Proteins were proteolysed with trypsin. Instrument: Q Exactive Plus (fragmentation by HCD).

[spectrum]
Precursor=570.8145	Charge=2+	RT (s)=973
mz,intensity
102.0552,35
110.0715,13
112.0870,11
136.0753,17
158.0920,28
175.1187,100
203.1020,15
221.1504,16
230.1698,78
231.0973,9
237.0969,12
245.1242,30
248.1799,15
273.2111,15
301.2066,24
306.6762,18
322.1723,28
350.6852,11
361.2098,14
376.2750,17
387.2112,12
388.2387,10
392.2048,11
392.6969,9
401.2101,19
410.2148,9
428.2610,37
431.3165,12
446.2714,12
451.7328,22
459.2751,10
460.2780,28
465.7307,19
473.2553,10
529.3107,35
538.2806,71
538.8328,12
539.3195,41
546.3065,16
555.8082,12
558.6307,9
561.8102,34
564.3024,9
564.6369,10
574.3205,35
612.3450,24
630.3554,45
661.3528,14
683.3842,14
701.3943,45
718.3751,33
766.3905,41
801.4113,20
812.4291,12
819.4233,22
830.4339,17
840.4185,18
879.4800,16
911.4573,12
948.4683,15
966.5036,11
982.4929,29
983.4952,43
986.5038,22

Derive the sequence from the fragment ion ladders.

With m/z 570.8145 and charge 2+, the precursor has a neutral mass of 1139.614 Da.

Beginning at a proton (1.007), read the b ions from the N-terminus:
b1 301.2066: +300.1993 = A with the terminal +229.16
b2 388.2387: +87.0321 = S
b3 459.2751: +71.0364 = A
b4 546.3065: +87.0314 = S
b6 766.3905: +220.0840 = a gap consistent with G + Y
b7 879.4800: +113.0895 = L/I
b8 966.5036: +87.0236 = S
The last b ion falls 156.11 short of MH+ minus water, which corresponds to R

These steps get as far as [+229.1629]-ASAS(220.0840 Da)LSR, leaving the gaps open. Any L could be I.

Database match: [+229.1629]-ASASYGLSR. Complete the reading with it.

- YG: calculated 220.085, observed 220.0840
Total: 1139.614 Da calculated, 1139.614 Da from the precursor.

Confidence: 0.99
Fragment ions: 112.0870 (imm. R-NH3); 136.0753 (imm. Y); 158.0920 (y1-NH3); 175.1187 (y1); 230.1698 (intact tag); 245.1242 (y2-NH3); 273.2111 (a1); 301.2066 (b1); 388.2387 (b2); 459.2751 (b3); 546.3065 (b4); 561.8102 (parent-H2O^2); 766.3905 (b6); 840.4185 (y8); 879.4800 (b7); 966.5036 (b8)